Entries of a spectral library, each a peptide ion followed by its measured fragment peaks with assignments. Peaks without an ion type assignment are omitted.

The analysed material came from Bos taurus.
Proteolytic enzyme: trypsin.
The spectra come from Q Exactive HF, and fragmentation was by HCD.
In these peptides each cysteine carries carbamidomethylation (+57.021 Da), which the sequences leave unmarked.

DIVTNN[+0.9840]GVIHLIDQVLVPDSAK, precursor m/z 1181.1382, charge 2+
* 147.113 / 5 "y1"
* 201.123 / 12 "a2"
* 213.088 / 3 "internal PD"
* 218.150 / 3 "y2"
* 229.118 / 14 "b2"
* 300.119 / 5 "internal PDS"
* 305.182 / 15 "y3"
* 328.187 / 5 "b3"
* 371.153 / 4 "internal PDSA"
* 420.210 / 2 "y4"
* 429.234 / 3 "b4"
* 499.249 / 7 "y5-H2O"
* 517.260 / 100 "y5"
* 616.329 / 12 "y6"
* 729.411 / 7 "y7"
* 767.397 / 3 "b14++"
* 852.489 / 5 "y16++"
* 910.000 / 2 "y17++"
* 956.536 / 4 "y9"
* 1017.547 / 3 "y19++"
* 1064.532 / 7 "b10"
* 1071.570 / 6 "y10"
* 1177.620 / 6 "b11"
* 1184.659 / 5 "y11"
* 1290.709 / 6 "b12"
* 1297.731 / 6 "y12"
* 1405.733 / 8 "b13"
* 1434.798 / 9 "y13"
* 1533.789 / 5 "b14"
* 1547.875 / 4 "y14"
* 1632.856 / 7 "b15"
* 1745.953 / 12 "b16"
* 1817.010 / 2 "a17"
* 1845.013 / 16 "b17"
Conf.: 0.95